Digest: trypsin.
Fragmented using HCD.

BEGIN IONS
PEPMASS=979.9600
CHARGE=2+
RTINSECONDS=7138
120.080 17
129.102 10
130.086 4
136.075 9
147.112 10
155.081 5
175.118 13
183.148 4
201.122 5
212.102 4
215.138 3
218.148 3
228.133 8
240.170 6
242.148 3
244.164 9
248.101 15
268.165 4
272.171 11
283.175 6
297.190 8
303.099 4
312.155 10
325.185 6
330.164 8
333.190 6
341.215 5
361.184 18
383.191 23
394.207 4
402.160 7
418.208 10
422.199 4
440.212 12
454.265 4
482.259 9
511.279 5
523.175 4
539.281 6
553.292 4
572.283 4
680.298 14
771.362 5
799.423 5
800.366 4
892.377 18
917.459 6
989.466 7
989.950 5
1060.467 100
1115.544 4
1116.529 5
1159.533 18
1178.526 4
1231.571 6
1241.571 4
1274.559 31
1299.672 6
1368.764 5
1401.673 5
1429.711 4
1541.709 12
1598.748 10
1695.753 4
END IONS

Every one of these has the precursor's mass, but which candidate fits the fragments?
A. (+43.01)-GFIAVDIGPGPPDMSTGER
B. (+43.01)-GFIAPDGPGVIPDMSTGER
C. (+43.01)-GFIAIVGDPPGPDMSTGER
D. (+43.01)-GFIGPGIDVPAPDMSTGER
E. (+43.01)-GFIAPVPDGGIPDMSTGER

D fits best.

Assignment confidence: 99%
Assignments: y_1 175.118, y_6 680.298, y_8 892.377, y_10 1060.467, y_11 1159.533, y_12 1274.559, y_15 1541.709, y_15²⁺ 771.362, b_2 248.101, b_3 361.184, b_4 418.208, b_6 572.283, b_16 1598.748, a_3 333.190, int GP 155.081, int GPG 212.102, int IGP 268.165, int DVP 312.155, int IGPG 325.185, int PGID 383.191, int PGIDV 482.259, imm. F 120.080